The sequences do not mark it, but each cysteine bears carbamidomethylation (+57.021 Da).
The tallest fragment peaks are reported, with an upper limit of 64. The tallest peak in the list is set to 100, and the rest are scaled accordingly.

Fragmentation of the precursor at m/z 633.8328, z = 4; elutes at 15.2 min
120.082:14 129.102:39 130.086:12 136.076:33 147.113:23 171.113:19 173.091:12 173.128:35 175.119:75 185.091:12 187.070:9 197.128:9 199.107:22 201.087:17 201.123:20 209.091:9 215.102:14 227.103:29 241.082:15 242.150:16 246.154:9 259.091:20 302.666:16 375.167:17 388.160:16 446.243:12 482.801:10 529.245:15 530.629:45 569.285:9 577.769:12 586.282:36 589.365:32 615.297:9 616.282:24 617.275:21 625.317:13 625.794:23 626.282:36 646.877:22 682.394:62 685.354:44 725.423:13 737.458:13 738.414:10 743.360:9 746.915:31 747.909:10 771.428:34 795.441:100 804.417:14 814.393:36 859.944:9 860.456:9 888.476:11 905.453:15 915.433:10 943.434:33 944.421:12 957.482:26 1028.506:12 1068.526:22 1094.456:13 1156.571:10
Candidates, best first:
* KAAGEEVEEPEADVNARPAVPVVR, probability 90%
Modifications: none
Molecular formula: C108H178N32O38
Error: +1.6 ppm
Explained intensity: 41%
Protein: Rubisco accumulation factor 1 C-terminal domain-containing protein (LOC100844485, I1I4C8)
Location: 292-315
Observed mass: 2531.302 Da
What each peak is: y1 = 175.12, y9++ = 482.80, y15+++ = 530.63, b6 = 586.28, y11++ = 589.37, int. PEADVN = 626.28, y12++ = 646.88, y13++ = 682.39, b7 = 685.35, y7 = 737.46, y14++ = 746.92, y15++ = 795.44, b8 = 814.39, b9 = 943.43

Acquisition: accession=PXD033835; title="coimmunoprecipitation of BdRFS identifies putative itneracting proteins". Derived from Brachypodium distachyon. The proteins underwent trypsin digestion. The instrument was Q Exactive HF, and the fragmentation method was HCD.